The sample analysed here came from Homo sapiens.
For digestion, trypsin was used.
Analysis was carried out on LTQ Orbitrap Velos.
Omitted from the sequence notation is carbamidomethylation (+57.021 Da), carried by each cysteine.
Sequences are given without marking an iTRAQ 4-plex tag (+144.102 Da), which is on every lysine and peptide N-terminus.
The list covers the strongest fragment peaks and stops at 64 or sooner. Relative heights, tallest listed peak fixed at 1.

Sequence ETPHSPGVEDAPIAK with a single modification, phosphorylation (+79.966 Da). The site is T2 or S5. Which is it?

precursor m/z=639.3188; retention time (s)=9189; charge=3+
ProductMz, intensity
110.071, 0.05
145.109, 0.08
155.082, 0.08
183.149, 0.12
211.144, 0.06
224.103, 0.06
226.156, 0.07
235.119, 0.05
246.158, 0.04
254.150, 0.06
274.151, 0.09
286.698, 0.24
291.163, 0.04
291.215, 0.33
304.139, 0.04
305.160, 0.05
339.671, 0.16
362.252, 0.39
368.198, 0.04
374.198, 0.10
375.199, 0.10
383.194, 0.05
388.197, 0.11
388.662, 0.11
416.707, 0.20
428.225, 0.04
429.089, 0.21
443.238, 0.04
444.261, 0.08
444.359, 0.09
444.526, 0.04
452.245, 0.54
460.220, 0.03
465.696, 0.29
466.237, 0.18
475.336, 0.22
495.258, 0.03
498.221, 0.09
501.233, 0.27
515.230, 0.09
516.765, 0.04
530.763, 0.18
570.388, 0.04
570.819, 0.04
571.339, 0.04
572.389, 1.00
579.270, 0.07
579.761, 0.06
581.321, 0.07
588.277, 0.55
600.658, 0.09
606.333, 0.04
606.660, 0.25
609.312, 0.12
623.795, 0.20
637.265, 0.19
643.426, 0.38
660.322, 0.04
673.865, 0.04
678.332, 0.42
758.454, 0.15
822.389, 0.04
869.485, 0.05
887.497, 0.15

On the basis of b4++ at 305.160, b2+ at 375.199 and b4+ at 609.312, the site that fits is S5, not T2. Modification site S5, peptide ETPHS[Phospho]PGVEDAPIAK.

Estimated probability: 99%
Peak annotations:
immonium H 110.071
cleaved tag 145.109
internal PG 155.082
internal PI-CO 183.149
internal PI 211.144
internal PH 235.119
a1+ 246.158
internal PGV 254.150
b1+ 274.151
y4++ 286.698
y1+ 291.215
b4++ 305.160
b5-H3PO4++ 339.671
y2+ 362.252
b2+ 375.199
internal PGVE 383.194
b6-H3PO4++ 388.197
b5++ 388.662
b7-H3PO4++ 416.707
b7++ 465.696
b8-H3PO4++ 466.237
y3+ 475.336
internal PGVED 498.221
b8++ 515.230
b9-H3PO4++ 530.763
y10++ 570.819
y4+ 572.389
a4+ 581.321
b10-H3PO4++ 588.277
precursor-H3PO4+++ 606.660
b4+ 609.312
b11-H3PO4++ 623.795
b10++ 637.265
y5+ 643.426
y12-H3PO4++ 673.865
b5-H3PO4+ 678.332
y6+ 758.454
y7-H2O+ 869.485
y7+ 887.497